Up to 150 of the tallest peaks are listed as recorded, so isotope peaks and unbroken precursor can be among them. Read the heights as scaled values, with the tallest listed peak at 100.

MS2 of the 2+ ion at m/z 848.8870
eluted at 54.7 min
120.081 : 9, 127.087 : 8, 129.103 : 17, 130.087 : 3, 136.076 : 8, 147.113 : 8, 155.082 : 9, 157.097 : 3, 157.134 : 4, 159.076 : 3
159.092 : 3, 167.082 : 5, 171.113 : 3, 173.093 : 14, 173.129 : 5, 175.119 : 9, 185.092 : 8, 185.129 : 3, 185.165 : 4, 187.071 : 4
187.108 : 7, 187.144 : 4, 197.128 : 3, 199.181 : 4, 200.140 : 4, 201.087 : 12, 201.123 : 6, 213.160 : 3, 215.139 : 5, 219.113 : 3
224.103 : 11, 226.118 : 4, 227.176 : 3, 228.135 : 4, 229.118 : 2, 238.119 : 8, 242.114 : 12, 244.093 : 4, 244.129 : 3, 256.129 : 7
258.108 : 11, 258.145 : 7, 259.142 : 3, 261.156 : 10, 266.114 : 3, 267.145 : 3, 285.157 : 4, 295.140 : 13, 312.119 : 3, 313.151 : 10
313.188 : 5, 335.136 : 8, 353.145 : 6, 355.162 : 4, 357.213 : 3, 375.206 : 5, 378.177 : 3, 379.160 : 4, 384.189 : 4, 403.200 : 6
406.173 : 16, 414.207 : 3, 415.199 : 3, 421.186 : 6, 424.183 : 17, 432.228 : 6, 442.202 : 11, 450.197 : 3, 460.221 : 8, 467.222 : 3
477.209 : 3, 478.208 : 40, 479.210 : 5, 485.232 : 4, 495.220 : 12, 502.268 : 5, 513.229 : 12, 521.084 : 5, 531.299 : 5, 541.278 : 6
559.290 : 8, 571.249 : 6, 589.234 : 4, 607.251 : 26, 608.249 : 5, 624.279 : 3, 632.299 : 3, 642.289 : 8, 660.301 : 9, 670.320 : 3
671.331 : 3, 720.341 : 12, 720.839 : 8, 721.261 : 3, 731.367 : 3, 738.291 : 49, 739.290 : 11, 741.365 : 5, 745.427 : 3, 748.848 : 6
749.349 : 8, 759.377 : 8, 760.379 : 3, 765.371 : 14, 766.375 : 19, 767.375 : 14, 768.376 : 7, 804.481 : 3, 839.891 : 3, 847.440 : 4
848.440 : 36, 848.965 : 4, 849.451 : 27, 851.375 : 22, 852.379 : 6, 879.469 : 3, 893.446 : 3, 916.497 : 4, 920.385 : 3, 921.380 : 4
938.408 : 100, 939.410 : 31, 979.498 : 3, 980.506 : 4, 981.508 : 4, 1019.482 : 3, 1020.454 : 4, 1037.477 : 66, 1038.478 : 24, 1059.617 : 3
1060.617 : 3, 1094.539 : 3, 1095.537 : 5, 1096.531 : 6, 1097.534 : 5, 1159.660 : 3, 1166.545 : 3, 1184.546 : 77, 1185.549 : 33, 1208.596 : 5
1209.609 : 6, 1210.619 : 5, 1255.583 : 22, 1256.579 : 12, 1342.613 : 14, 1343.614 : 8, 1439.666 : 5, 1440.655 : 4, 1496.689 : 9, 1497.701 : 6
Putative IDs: {"AEGPSAFVSIMEGC[Carbamidomethyl]NK": "99%"}
Elemental formula: C71H113N19O25S2
Monoisotopic mass: 1695.7596 Da
Precursor mass error: -0.1 ppm
Bonds covered: 14 of 15
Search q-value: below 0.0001
Protein: tRNA-2-methylthio-N(6)-dimethylallyladenosine synthase (miaB, Q7MB63)
Protein positions: 146-161
Protein's organism: Photorhabdus laumondii
Neutral mass: 1695.759 Da
Order not fixed by the main ion series: A1-E2
Fragment annotation:
F immonium	120.081
int GP-CO	127.087
y1-H2O	129.103
y1-NH3	130.087
y1	147.113
int GP	155.082
int PS-CO	157.097
int SA	159.076
int PS-H2O	167.082
a2	173.093
int SI-CO	173.129
int PS	185.092
int EG	187.071
int VS	187.108
b2	201.087
int SI	201.123
int AF	219.113
int GPS-H2O	224.103
int PSA-H2O	238.119
int GPS	242.114
y2-NH3	244.129
int PSA	256.129
b3	258.108
y2	261.156
int GPSA	313.151
b4	355.162
int PSAF	403.200
y3	421.186
b5-H2O	424.183
y4	478.208
y4 iso1	479.210
a6	485.232
b6-H2O	495.220
int PSAFV	502.268
b6	513.229
y5	607.251
y5 iso1	608.249
a7	632.299
b7-H2O	642.289
b7	660.301
y13^2	720.341
y13^2 iso1	720.839
y6-NH3	721.261
y6	738.291
y6 iso1	739.290
y14^2	748.848
y14^2 iso1	749.349
parent-H2O^2	839.891
y7	851.375
y7 iso1	852.379
y8-NH3	921.380
y8	938.408
y8 iso1	939.410
y9-NH3	1020.454
y9	1037.477
y9 iso1	1038.478
y10-H2O	1166.545
y10	1184.546
y10 iso1	1185.549
y11	1255.583
y11 iso1	1256.579
y12	1342.613
y12 iso1	1343.614
y13	1439.666
y13 iso1	1440.655
y14	1496.689
y14 iso1	1497.701

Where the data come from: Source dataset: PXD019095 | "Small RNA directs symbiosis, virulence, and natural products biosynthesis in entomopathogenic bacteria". The sample was obtained from Photorhabdus laumondii. Cleaved with trypsin. These spectra were measured on Q Exactive.